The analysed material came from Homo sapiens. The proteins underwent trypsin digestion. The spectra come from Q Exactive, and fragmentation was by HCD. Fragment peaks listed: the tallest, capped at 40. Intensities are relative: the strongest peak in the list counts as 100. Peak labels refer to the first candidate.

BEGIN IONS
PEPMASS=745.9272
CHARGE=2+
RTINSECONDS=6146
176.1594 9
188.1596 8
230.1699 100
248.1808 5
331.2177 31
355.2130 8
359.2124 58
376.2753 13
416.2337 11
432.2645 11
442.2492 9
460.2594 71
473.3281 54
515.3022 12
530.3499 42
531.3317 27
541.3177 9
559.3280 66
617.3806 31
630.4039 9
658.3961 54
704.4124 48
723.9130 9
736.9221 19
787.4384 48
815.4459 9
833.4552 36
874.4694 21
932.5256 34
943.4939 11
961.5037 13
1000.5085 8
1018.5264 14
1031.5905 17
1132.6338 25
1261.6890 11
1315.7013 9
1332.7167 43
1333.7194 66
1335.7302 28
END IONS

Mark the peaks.
cleaved tag 230.1699; b2 460.2594; b3 559.3280; b1 359.2124; b4 658.3961; y2 473.3281; y5 704.4124; b5 787.4384; y3 530.3499; y6 833.4552; y7 932.5256; a1 331.2177; y4 617.3806; a3 531.3317; y9 1132.6338; b6 874.4694; p-18^2 736.9221; y8 1031.5905; b8 1018.5264; y1 376.2753; b7 961.5037; b7-18 943.4939; a2 432.2645; y6-18 815.4459; b2-18 442.2492; a4 630.4039; b3-18 541.3177; b8-18 1000.5085

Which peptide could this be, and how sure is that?
* [TMT6plex]-ETVVESSGPK[TMT6plex] | 99%